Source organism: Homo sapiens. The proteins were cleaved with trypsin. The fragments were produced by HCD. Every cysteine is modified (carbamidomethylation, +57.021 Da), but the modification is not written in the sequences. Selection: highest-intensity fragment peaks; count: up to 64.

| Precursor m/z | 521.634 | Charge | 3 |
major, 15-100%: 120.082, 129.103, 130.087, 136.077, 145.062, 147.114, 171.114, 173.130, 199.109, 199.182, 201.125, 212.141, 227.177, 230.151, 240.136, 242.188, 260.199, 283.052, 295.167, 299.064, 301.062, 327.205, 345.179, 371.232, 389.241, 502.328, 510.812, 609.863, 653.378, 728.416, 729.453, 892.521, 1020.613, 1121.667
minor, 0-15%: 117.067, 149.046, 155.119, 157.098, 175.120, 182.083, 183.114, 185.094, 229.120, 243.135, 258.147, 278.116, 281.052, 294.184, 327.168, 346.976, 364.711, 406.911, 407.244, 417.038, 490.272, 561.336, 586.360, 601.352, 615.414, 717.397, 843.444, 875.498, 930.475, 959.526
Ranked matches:
#1 GSLSPTKYNLLELK (near certain)
Mods: none | Theoretical neutral mass: 1561.8716 Da | Share of listed intensity explained: 76% | Bonds covered: 12 of 13 | Source protein: Colipase-like protein 1 (CLPSL1, A2RUU4) | Precursor neutral mass: 1561.880 Da | Order taken from the database: G1-S2
Labelled peaks:
ion	m/z
a2	117.067
y1-H2O	129.103
y1-NH3	130.087
imm(Y)	136.077
b2	145.062
y1	147.114
internal SP-CO	157.098
internal PT-CO	171.114
internal SL-CO	173.130
internal SL-H2O	183.114
internal SP	185.094
internal PT	199.109
internal LL-CO	199.182
internal SL	201.125
internal LL	227.177
a3	230.151
b3-H2O	240.136
y2-H2O	242.188
internal LE	243.135
b3	258.147
y2	260.199
internal YN	278.116
b4-H2O	327.168
internal PTK	327.205
b4	345.179
y3-H2O	371.232
y3	389.241
internal PTKY	490.272
y4	502.328
y8++	510.812
y9++	561.336
y10-NH3++	601.352
y10++	609.863
y5	615.414
y11++	653.378
internal PTKYNL	717.397
y6	729.453
y7-NH3	875.498
y7	892.521
b9-H2O	930.475
y8	1020.613
y9	1121.667